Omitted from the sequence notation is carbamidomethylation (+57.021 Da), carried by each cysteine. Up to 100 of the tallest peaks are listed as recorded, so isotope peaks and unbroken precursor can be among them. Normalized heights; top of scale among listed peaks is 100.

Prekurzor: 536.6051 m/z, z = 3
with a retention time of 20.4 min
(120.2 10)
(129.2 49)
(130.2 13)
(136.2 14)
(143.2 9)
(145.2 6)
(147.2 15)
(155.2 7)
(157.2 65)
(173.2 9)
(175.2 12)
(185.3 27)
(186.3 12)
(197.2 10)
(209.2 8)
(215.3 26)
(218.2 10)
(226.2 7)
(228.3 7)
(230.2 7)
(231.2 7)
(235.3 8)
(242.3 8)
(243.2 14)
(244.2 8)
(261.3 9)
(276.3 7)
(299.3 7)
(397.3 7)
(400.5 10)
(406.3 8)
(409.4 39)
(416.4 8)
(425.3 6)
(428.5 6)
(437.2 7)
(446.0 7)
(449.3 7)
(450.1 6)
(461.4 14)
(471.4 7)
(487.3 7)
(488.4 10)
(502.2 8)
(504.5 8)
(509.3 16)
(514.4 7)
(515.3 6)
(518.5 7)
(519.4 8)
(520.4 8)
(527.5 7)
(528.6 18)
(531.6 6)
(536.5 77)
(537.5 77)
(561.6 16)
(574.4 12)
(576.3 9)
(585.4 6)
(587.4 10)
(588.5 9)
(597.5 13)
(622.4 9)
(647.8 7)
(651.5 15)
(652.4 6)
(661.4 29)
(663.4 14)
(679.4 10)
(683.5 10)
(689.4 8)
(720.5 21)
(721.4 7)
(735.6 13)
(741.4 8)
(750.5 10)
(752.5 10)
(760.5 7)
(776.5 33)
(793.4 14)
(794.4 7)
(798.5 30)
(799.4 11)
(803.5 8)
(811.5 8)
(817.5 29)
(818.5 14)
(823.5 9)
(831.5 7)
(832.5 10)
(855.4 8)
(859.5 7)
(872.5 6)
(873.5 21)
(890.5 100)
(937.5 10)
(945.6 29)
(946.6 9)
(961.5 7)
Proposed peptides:
1) ELATANANATDFKNK - probable
Mods: none; Chemical formula: C68H110N20O25; Error: -1.0 ppm; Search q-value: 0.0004; Protein: Uncharacterized protein (A0A913WWE5); Position in protein: 1933-1947; Taxon: Exaiptasia diaphana; Measured neutral mass: 1606.793 Da; Order taken from the database: E1-L2, A5-A7, D11-K13
Fragment assignments:
imm. F	120.2
y1-H2O	129.2
y1	147.2
a2	215.3
b2	243.2
y2	261.3
b4-H2O	397.3
y11^2	597.5
y12^2	647.8
y5	651.5
y5 M+1	652.4
y13^2	683.5
y6	752.5
y7	823.5
y8	937.5

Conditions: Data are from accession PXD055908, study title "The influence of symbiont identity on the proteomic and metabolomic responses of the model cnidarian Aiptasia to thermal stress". Sampled organism(s): Exaiptasia diaphana. The sample: material: host tissue fraction (symbionts removed). The digest was prepared with trypsin. Fragmentation was carried out by HCD, with Orbitrap Fusion Lumos as the instrument. The fragment scans are low resolution (about ±0.5 m/z).